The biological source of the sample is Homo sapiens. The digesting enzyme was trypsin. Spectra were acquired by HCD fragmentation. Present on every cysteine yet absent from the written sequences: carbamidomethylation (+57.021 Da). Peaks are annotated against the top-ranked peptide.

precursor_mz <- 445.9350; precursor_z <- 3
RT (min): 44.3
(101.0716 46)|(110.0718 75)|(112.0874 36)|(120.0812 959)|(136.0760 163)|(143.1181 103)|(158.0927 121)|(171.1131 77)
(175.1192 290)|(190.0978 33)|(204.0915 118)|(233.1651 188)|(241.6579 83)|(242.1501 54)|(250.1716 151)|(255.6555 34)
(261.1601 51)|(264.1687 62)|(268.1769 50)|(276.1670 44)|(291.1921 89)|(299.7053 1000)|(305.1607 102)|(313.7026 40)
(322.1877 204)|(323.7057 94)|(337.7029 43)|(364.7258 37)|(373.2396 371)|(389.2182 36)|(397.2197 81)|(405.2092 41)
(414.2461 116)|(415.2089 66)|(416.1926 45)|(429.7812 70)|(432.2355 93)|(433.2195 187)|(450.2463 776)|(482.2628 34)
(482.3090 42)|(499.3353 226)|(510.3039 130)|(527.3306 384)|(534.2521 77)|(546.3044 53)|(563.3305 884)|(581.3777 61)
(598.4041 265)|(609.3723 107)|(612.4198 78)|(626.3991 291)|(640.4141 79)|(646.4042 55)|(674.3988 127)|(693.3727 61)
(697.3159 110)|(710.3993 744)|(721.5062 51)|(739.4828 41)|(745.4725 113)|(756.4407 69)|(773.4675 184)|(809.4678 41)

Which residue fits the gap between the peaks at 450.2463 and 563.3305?
Delta = 113.0842; match: leucine or isoleucine (L/I) (residue mass 113.0841).

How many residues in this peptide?
Residue count: 10.

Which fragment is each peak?
175.1192,y_1+
322.1877,y_2+
450.2463,y_3+
563.3305,y_4+
710.3993,y_5+
809.4678,y_6+
414.2461,b_3+
527.3306,b_4+
264.1687,b_4++
626.3991,b_5+
313.7026,b_5++
773.4675,b_6+
158.0927,y_1-NH3+
305.1607,y_2-NH3+
432.2355,y_3-H2O+
433.2195,y_3-NH3+
546.3044,y_4-NH3+
693.3727,y_5-NH3+
268.1769,b_2-NH3+
397.2197,b_3-NH3+
510.3039,b_4-NH3+
255.6555,b_4-NH3++
609.3723,b_5-NH3+
756.4407,b_6-NH3+
499.3353,a_4+
598.4041,a_5+
745.4725,a_6+
233.1651,int. FL-CO
242.1501,int. LQ
261.1601,int. FL
389.2182,int. FLQ
101.0716,immonium Q
112.0874,immonium R-NH3
120.0812,immonium F

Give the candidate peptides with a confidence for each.
KRELVFLQFR [99%]

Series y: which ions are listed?
y1, y2, y3, y4, y5 and y6.

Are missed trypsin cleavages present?
2, on the C-terminal side of K1 and R2.